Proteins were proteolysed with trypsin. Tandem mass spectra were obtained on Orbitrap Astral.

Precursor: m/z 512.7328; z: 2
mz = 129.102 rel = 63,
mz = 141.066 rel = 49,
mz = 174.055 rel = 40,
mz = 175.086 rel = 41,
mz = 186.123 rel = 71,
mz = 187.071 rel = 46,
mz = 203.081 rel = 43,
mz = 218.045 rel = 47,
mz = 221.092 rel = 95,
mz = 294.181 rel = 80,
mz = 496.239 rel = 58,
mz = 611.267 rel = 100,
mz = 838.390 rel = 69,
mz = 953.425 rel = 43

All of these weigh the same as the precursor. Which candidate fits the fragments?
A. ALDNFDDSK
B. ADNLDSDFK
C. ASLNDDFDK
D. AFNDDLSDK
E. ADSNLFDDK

Candidate B: ADNLDSDFK. Tally of matched b and y ions: 2 for A, 6 for B, 1 for C, 1 for D and 3 for E.

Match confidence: 99%
Identified fragments:
  129.10 y1-H2O
  187.07 b2
  294.18 y2
  496.24 y4
  611.27 y5
  838.39 y7
  953.43 y8